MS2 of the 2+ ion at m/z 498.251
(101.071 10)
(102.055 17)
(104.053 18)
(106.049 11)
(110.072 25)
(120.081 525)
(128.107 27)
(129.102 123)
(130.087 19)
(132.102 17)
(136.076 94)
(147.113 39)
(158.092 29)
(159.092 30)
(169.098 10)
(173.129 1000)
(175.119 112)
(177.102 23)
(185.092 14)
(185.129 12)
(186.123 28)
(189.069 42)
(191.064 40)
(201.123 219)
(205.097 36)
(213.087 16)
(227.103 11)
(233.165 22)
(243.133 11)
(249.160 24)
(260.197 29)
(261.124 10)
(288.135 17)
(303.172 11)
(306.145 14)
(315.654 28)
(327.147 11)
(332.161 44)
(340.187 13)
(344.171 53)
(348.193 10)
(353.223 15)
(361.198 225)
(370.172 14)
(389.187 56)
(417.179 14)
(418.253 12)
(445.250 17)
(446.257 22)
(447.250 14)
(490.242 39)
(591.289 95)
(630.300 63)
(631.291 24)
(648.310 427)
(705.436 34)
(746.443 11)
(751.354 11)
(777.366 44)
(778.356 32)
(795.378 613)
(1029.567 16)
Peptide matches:
* SLFGTEWR	firm, 99%
Theoretical neutral mass: 994.4872 Da
Source protein: Elongation factor 1-gamma 1 (CAM1, P29547)
Location: 175-182
Species: Saccharomyces cerevisiae
Neutral mass: 994.487 Da
Residues the ladder does not order: S1-L2
Assignments:
(101.071 10) "unknown"
(102.055 17) "immonium E"
(104.053 18) "unknown"
(106.049 11) "unknown"
(110.072 25) "unknown"
(120.081 525) "immonium F"
(128.107 27) "unknown"
(129.102 123) "unknown"
(130.087 19) "unknown"
(132.102 17) "unknown"
(136.076 94) "unknown"
(147.113 39) "unknown"
(158.092 29) "y1-NH3"
(159.092 30) "immonium W"
(169.098 10) "unknown"
(173.129 1000) "a2"
(175.119 112) "y1"
(177.102 23) "internal-FG-CO"
(185.092 14) "unknown"
(185.129 12) "unknown"
(186.123 28) "unknown"
(189.069 42) "unknown"
(191.064 40) "unknown"
(201.123 219) "b2"
(205.097 36) "internal-FG"
(213.087 16) "unknown"
(227.103 11) "unknown"
(233.165 22) "unknown"
(243.133 11) "unknown"
(249.160 24) "unknown"
(260.197 29) "unknown"
(261.124 10) "unknown"
(288.135 17) "internal-FGT-H2O"
(303.172 11) "unknown"
(306.145 14) "internal-FGT"
(315.654 28) "y5-H2O++"
(327.147 11) "unknown"
(332.161 44) "unknown"
(340.187 13) "unknown"
(344.171 53) "y2-NH3"
(348.193 10) "b3"
(353.223 15) "unknown"
(361.198 225) "y2"
(370.172 14) "unknown"
(389.187 56) "y6-H2O++"
(417.179 14) "internal-TEW"
(418.253 12) "unknown"
(445.250 17) "unknown"
(446.257 22) "unknown"
(447.250 14) "unknown"
(490.242 39) "y3"
(591.289 95) "y4"
(630.300 63) "y5-H2O"
(631.291 24) "unknown"
(648.310 427) "y5"
(705.436 34) "unknown"
(746.443 11) "unknown"
(751.354 11) "unknown"
(777.366 44) "y6-H2O"
(778.356 32) "y6-NH3"
(795.378 613) "y6"
(1029.567 16) "unknown"

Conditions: Taxon: Saccharomyces cerevisiae. Conditions of this sample: material: affinity-purified protein complexes from cell lysate; medium: YPD rich medium; time: grown to OD600 1.0; extract: anti-FLAG or IgG bead affinity purification, on-bead trypsin digest. Enzymatic digestion was performed using trypsin. For these measurements the instrument was Q Exactive HF and fragmentation was done by HCD.